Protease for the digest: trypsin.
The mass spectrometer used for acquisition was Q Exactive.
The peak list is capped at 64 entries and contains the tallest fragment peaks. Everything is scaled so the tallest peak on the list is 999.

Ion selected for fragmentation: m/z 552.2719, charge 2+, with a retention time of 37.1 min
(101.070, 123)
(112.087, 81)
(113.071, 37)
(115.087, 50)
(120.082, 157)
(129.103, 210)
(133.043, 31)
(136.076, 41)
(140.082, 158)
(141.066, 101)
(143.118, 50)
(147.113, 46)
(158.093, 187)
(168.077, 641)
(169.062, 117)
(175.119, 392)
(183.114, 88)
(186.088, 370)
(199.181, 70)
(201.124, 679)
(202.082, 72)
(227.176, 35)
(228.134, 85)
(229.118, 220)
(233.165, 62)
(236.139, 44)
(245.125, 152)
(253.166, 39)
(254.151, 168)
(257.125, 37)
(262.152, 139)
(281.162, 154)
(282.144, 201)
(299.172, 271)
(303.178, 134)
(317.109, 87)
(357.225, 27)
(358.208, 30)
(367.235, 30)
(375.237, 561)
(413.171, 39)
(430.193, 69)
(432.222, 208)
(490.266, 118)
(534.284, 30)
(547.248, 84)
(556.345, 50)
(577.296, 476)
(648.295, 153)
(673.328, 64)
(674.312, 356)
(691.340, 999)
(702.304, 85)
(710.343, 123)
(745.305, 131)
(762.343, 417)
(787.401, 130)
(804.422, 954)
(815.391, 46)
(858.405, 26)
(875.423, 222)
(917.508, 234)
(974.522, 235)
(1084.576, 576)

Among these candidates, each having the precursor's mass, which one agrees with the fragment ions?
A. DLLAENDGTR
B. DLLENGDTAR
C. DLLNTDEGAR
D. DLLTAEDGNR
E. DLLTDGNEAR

C; DLLNTDEGAR.

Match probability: 99%
Assignments: 175.119 = y1; 303.178 = y3; 432.222 = y4; 547.248 = y5; 648.295 = y6; 762.343 = y7; 875.423 = y8; 229.118 = b2; 158.093 = y1-NH3; 745.305 = y7-NH3; 858.405 = y8-NH3; 201.124 = a2; 112.087 = imm R-NH3
Looks chimeric with: QGILNSDISR, charge 2, m/z 551.80; its peaks: 186.088 = b2; 262.152 = y2; 299.172 = b3; 375.237 = y3; 490.266 = y4; 577.296 = y5; 691.340 = y6; 804.422 = y7; 917.508 = y8; 974.522 = y9